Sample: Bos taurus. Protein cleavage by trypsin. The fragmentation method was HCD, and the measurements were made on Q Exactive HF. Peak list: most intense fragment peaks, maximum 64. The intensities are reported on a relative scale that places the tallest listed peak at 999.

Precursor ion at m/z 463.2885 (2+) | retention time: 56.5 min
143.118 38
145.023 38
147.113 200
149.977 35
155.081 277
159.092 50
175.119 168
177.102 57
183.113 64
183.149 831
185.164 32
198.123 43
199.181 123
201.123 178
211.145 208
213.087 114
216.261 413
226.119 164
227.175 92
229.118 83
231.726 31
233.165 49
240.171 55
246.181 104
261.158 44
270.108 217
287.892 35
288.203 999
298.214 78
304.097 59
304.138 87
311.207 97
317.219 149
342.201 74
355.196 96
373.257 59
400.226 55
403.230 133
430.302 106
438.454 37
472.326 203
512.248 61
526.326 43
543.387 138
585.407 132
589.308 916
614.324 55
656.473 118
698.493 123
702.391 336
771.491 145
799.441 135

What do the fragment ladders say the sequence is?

The precursor appears at m/z 463.2885 with charge 2+; its neutral mass is 924.562 Da.

y series from the C-terminal end, starting value H2O + H+ (19.018):
y1 147.113: +128.095 = K
y2 246.181: +99.068 = V
y3 317.219: +71.038 = A
y4 430.302: +113.083 = L/I
y5 543.387: +113.085 = L/I
y6 656.473: +113.086 = L/I
y7 771.491: +115.018 = D
Delta mass, final y ion to intact peptide (MH+): 154.08 = a mass that would fit G + P

With a proton (1.007) as the starting point, the b ladder from the N-terminus reads:
b2 155.081: +154.074 = a mass that would fit G + P
b3 270.108: +115.027 = D

So far the sequence reads <gap 154.074>DLLLAVK, with masses in place of the unread parts. L is written for L/I.

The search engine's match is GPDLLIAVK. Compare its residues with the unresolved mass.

154.074: GP, 154.074 by calculation
Total: 924.564 Da calculated, 924.562 Da from the precursor.

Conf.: 99%
Interpreted peaks:
| m/z | ion |
|---|---|
| 147.113 | y1 |
| 155.081 | b2 |
| 246.181 | y2 |
| 270.108 | b3 |
| 317.219 | y3 |
| 430.302 | y4 |
| 543.387 | y5 |
| 656.473 | y6 |
| 771.491 | y7 |
Probable second peptide in the scan: AGPIWDLR [z=2] - y1 175.119, b3 226.119, y2 288.203, y3 403.230, y4 589.308, y5 702.391, y6 799.441